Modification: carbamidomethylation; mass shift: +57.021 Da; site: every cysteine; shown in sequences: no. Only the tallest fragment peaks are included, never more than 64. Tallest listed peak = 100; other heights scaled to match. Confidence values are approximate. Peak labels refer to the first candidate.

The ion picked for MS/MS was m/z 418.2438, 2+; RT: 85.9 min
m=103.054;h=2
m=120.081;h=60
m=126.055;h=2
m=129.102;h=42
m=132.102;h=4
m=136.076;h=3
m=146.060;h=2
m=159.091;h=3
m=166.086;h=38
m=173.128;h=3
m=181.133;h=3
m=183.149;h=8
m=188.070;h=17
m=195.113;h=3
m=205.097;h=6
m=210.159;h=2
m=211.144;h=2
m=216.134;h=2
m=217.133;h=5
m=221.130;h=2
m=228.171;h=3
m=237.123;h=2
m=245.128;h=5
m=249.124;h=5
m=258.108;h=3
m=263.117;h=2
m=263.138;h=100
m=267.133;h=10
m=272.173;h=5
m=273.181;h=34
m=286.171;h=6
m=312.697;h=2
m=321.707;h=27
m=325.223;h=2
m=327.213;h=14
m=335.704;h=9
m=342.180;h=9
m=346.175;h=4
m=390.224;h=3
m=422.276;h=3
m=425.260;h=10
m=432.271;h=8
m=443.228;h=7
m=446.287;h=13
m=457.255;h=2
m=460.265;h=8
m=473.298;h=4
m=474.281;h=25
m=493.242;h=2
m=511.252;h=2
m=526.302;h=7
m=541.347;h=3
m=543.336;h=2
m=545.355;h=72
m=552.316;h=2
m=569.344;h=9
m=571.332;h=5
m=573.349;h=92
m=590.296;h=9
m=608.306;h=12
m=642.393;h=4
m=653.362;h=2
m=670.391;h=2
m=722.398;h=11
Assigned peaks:
y1 +F: 166.09
y2 +P: 263.14
y6: 722.40
b3 +IGR: 327.21
b4 +F: 474.28
b5 +V: 573.35
b6(2+) +P: 335.70
y2-H2O: 245.13
b4-NH3: 457.26
a4: 446.29
a5: 545.36
int GRFV: 460.27
immonium F: 120.08
Proposed sequence: IGRFVPF - 99%
Modified residues: none | Elemental formula: C42H62N10O8 | Calculated monoisotopic mass: 834.4752 Da | Error: -2.6 ppm | Intensity explained: 58% | Bond coverage: 5 of 6 | Source protein: Sideroflexin-1 (SFXN1, Q9H9B4) | Position in protein: 176-182 | Precursor neutral mass: 834.473 Da
Another precursor seems to contribute: KVPPFTF [z=2] - b2 228.17, y2 267.13, b3 325.22, b4 422.28, y4 511.25, b5 569.34, y5 608.31, b6 670.39

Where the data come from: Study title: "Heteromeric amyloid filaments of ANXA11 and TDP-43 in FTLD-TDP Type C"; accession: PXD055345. The analysed material came from Homo sapiens. Recorded for this sample: material: prefrontal cortex, sarkosyl-insoluble filament extract; clinical group: FTLD-TDP type C; extract: sarkosyl-insoluble, chymotrypsin digest; fraction: 2. The digestion used chymotrypsin. Fragmentation: HCD; instrument: Q Exactive Plus.